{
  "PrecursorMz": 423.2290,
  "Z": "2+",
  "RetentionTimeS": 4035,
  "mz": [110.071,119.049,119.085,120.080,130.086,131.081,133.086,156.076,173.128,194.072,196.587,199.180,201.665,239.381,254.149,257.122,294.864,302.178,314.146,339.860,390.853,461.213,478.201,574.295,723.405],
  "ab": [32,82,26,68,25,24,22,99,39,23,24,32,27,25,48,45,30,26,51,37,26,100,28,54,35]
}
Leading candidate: ASLLFGTH
Probability correct: 0.99
Competing matches: none in contention
Modifications: none; Chemical formula: C39H60N10O11; Share of listed intensity explained: 51%; Peptide ends: one end was not made by the enzyme; Order not shown by the fragments: A1-L3
Annotation: imm. H (110.071); imm. F (120.080); a2 (131.081); y1 (156.076); b3-H2O (254.149); y2 (257.122); y3 (314.146); y4 (461.213); y5 (574.295)

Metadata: Material from Arabidopsis thaliana was analysed. Recorded for this sample: material: leaf; extract: anti-GFP immunoprecipitate, on-bead tryptic digest. Digestion enzyme: trypsin. MS instrument: LTQ Orbitrap.